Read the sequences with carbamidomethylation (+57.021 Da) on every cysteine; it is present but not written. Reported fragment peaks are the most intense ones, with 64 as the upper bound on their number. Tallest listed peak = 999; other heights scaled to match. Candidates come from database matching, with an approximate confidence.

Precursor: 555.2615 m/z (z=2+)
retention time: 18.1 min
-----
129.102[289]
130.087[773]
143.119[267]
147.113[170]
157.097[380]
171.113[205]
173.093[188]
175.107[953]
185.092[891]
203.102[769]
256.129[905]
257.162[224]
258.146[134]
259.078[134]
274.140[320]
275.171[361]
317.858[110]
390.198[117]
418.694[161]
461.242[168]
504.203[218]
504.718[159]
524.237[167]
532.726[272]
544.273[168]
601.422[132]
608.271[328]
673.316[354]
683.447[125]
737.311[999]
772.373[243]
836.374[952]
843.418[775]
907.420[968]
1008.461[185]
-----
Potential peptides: {"TTAVEM[Oxidation]ADQK": "very strong"}
Formula: C44H76N12O19S | Mass error: +1.3 ppm | Matched intensity: 84% | Backbone bonds with an ion: 8 of 9 | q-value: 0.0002 | Protein: Uncharacterized protein (RvY_08691-1, A0A1D1V6R2) | Residues: 27-36 | Species: Ramazzottius varieornatus | Order not fixed by the main ion series: M6-A7
Identified fragments: 147.113 (y1); 275.171 (y2); 390.198 (y3); 608.271 (y5); 737.311 (y6); 836.374 (y7); 418.694 (y7(2+)); 907.420 (y8); 1008.461 (y9); 203.102 (b2); 274.140 (b3); 129.102 (y1-18); 130.087 (y1-17); 257.162 (y2-18); 258.146 (y2-17); 544.273 (y5-64); 673.316 (y6-64); 843.418 (y8-64); 185.092 (b2-18); 256.129 (b3-18); 175.107 (a2); 143.119 (int AV-28); 171.113 (int AV); 173.093 (int TA)

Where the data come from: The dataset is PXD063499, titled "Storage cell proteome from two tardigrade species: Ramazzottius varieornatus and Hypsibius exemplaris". Organisms in this study: Ramazzottius varieornatus and Hypsibius exemplaris. Recorded for this sample: material: storage cells; treatment: starved 48 h. The digesting enzyme was trypsin. The spectra come from Orbitrap Exploris 480, and fragmentation was by HCD.